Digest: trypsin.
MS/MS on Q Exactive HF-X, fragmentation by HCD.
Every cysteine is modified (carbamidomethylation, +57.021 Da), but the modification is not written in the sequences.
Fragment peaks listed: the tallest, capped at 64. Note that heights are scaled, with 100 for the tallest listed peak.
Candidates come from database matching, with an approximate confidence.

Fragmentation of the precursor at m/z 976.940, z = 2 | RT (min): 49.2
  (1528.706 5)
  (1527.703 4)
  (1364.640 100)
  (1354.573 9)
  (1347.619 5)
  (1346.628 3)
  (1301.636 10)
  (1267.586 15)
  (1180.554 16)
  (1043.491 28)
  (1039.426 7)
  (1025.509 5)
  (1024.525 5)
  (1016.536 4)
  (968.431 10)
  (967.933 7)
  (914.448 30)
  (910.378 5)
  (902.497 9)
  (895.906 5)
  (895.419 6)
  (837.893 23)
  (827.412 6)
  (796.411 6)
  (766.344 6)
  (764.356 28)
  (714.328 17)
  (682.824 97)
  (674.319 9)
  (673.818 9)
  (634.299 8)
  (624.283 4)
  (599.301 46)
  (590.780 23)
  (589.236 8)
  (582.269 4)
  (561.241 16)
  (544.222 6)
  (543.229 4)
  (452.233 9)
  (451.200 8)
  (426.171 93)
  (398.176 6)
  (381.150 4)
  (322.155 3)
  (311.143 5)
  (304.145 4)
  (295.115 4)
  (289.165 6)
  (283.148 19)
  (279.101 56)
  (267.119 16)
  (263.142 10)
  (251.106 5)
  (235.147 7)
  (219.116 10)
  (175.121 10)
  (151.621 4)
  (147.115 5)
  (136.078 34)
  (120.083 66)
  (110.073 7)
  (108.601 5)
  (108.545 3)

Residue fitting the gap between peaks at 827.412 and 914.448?
Peak-to-peak difference 87.036; matches serine (S), residue mass 87.032.

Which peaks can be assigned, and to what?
{"y1": 175.121, "y2": 289.165, "y3": 452.233, "y4": 599.301, "y5": 714.328, "y6": 827.412, "y7": 914.448, "y8": 1043.491, "y9": 1180.554, "y9^2+": 590.780, "y10": 1267.586, "y10^2+": 634.299, "y11": 1364.640, "y11^2+": 682.824, "y12": 1527.703, "y12^2+": 764.356, "y13^2+": 837.893, "b2": 279.101, "b3": 426.171, "b4": 589.236, "b7": 910.378, "b8": 1039.426, "b11": 1354.573, "y4-NH3": 582.269, "y11-H2O": 1346.628, "y11-NH3": 1347.619, "y11-H2O^2+": 673.818, "a2": 251.106, "a3": 398.176, "a4": 561.241, "p-H2O^2+": 967.933, "p-NH3^2+": 968.431, "int(FY-CO)": 283.148, "int(PSH-H2O)": 304.145, "int(FY)": 311.143, "int(PSH)": 322.155, "int(PSHE)": 451.200, "imm. H": 110.073, "imm. F": 120.083, "imm. Y": 136.078, "y11-H2O^2+ 13C": 674.319, "y12 13C": 1528.706}

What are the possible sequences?
YDFYPSHESIDFYNR
Certainty: 99%

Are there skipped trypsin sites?
There are none.

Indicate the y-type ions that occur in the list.
y1, y2, y3, y4, y5, y6, y7, y8, y9, y10, y11, y12 and y13.